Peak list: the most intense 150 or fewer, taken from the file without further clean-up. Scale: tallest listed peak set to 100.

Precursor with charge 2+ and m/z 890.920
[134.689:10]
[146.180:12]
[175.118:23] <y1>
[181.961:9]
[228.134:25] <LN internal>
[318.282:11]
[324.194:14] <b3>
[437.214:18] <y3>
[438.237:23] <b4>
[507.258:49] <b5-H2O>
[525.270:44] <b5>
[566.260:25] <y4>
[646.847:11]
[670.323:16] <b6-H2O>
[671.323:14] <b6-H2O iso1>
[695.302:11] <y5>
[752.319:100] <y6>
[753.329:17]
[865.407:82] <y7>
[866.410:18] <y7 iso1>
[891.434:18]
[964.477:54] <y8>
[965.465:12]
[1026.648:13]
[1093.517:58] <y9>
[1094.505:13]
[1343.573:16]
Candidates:
1. (-17.03)-QVLNSYEVLGEEFDR (almost certain, 99%)
PTMs: cyclisation to pyroglutamate on the N-terminus; Cleavages seen: 11 of 14; Precursor neutral mass: 1779.825 Da; Order not fixed by the main ion series: Q1-L3, F13-D14

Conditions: The sample under study is from Homo sapiens. Sample conditions: material: cord blood-derived erythroid cells; method: label-free, Q Exactive. The protein sample was treated with trypsin for digestion. Peptide fragmentation: HCD.